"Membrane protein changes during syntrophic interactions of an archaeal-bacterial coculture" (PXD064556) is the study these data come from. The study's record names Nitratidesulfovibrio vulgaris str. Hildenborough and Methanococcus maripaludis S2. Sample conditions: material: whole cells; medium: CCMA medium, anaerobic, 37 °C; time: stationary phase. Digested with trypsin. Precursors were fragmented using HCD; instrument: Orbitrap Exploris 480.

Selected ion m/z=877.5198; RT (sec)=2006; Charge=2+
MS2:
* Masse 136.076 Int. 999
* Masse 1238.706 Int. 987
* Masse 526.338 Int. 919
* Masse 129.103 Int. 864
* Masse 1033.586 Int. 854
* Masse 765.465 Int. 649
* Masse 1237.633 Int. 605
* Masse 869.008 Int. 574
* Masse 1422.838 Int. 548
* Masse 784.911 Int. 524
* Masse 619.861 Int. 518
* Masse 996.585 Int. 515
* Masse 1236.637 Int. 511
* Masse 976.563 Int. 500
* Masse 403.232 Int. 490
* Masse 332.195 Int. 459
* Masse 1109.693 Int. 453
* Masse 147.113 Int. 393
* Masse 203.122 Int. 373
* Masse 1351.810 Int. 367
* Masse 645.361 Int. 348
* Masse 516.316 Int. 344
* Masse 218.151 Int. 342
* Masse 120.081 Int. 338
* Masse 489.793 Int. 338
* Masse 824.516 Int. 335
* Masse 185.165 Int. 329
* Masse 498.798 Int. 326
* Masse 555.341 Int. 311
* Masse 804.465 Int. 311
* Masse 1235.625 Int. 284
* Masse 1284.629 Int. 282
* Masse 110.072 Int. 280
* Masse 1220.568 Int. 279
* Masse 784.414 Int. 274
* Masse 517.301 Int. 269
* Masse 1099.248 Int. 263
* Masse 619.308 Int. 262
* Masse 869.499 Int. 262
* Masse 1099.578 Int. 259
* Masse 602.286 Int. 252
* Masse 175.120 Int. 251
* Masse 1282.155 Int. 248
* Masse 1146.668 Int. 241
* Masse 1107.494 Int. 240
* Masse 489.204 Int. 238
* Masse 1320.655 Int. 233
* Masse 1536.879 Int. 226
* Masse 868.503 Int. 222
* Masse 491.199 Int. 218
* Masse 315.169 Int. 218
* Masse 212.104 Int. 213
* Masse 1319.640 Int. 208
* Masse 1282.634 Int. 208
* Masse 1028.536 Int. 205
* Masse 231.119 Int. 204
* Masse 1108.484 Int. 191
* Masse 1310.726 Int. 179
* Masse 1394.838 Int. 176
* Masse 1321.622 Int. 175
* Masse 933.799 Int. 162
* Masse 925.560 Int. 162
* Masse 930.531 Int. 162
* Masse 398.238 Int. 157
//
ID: GVIRGELVTAIELANAK
How sure: almost certain
Modified residues: none | Precursor mass error: +8.7 ppm | Matched intensity: 40% | Bond coverage: 8 of 16 | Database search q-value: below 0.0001 | Source protein: ATP synthase subunit delta (atpH, Q72E01) | Residues: 109-125 | Observed mass: 1753.025 Da
Peak identities: 147.113 y1 +K; 218.151 y2 +A; 332.195 y3 +N; 403.232 y4 +A; 516.316 y5 +L; 645.361 y6 +E; 930.531 y9 +TAI; 996.585 b10; 498.798 b10^2; 555.341 b11^2 +I; 1238.706 b12 +E; 619.861 b12^2; 1351.810 b13 +L; 1422.838 b14 +A; 1536.879 b15 +N; 804.465 b16^2 +A; 315.169 y3-17; 1310.726 y13-18; 489.793 b10-18^2; 129.103 a2; 1394.838 a14; 868.503 precursor-18^2; 869.008 precursor-17^2